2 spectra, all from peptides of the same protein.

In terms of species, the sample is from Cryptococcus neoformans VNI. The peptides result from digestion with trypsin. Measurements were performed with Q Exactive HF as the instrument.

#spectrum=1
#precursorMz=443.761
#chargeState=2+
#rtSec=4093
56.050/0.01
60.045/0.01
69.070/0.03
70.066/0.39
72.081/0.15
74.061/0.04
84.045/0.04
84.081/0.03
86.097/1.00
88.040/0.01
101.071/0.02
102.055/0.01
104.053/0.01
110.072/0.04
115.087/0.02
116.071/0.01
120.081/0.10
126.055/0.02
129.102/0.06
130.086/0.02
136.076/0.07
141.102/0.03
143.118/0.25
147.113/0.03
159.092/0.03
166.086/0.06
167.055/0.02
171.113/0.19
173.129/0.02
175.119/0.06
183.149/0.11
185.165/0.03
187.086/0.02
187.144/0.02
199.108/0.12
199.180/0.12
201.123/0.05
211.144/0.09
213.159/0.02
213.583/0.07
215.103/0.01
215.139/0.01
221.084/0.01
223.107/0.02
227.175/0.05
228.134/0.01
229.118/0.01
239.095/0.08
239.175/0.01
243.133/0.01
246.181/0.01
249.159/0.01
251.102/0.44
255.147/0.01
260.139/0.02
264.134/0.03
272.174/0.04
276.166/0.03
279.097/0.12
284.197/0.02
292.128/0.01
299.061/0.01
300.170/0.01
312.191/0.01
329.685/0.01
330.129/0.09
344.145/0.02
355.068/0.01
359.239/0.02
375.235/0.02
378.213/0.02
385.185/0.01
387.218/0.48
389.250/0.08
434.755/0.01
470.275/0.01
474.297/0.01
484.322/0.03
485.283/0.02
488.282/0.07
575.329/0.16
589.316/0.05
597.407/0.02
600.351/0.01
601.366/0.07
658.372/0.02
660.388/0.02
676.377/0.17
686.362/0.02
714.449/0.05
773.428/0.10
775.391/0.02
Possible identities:
  IPTWITR (0.99)
Explained peaks:
m/z 86.10: imm L/I
m/z 387.22: y6(2+)
m/z 70.07: imm P
m/z 171.11: internal PT-28
m/z 676.38: y5
m/z 575.33: y4
m/z 199.11: internal PT
m/z 183.15: a2
m/z 773.43: y6
m/z 211.14: b2
m/z 389.25: y3
m/z 175.12: y1
m/z 272.17: internal WI-28
m/z 74.06: imm T
m/z 276.17: y2
m/z 159.09: imm W
m/z 284.20: a3
m/z 378.21: y6-18(2+)
m/z 658.37: y5-18
m/z 187.14: internal IT-28
m/z 215.14: internal IT
m/z 300.17: internal WI
m/z 385.19: internal PTW
m/z 329.69: y5-18(2+)
m/z 434.76: prec-18(2+)
m/z 312.19: b3

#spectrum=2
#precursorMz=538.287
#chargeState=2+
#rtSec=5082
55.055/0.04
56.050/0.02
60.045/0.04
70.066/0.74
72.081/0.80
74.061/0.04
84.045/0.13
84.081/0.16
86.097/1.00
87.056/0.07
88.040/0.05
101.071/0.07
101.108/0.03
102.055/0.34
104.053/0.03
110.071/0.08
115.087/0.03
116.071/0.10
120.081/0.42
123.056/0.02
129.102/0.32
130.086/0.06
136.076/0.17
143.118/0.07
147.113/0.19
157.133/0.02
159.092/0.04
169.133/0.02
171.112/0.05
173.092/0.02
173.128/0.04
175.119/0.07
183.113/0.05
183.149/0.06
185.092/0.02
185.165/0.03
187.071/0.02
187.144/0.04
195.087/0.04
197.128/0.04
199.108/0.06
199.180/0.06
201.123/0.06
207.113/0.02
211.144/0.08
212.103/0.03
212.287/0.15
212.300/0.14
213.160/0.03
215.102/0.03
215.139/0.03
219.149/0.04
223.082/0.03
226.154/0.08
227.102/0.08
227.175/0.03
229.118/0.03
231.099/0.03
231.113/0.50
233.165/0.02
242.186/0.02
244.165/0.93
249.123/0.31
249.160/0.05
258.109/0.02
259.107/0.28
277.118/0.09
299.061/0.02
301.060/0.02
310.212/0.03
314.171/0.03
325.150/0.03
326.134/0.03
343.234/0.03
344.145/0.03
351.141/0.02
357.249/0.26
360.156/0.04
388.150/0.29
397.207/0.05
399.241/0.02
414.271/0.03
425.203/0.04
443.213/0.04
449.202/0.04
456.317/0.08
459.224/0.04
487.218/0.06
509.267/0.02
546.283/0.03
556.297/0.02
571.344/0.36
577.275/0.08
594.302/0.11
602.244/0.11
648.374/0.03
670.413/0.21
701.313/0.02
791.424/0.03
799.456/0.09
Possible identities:
  EFEVDVLPK (0.99)
Explained peaks:
m/z 86.10: imm L/I
m/z 244.17: y2
m/z 72.08: imm V
m/z 70.07: imm P
m/z 120.08: imm F
m/z 571.34: y5
m/z 102.06: a1
m/z 129.10: y1-18
m/z 249.12: a2
m/z 388.15: b3-18
m/z 259.11: b2-18
m/z 357.25: y3
m/z 670.41: y6
m/z 147.11: y1
m/z 84.08: imm K-17
m/z 84.05: imm E-18
m/z 602.24: b5-18
m/z 799.46: y7
m/z 277.12: b2
m/z 211.14: internal LP
m/z 456.32: y4
m/z 226.15: y2-18
m/z 201.12: internal EV-28
m/z 130.09: y1-17
m/z 487.22: b4-18
m/z 183.15: internal LP-28
m/z 88.04: imm D
m/z 443.21: internal EVDV
m/z 185.17: internal VL-28
m/z 215.10: internal VD
m/z 229.12: internal EV
m/z 310.21: internal VLP
m/z 326.13: internal EVD-18
m/z 101.11: imm K
m/z 344.15: internal EVD
m/z 213.16: internal VL
m/z 314.17: internal VDV
m/z 701.31: b6-18

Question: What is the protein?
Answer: 1,4-alpha-glucan-branching enzyme (GLC3, J9VGQ7).

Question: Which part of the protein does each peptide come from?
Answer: IPTWITR (138-144), EFEVDVLPK (203-211).

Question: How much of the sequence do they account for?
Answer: Coverage by residue: 16 of 682 (2%).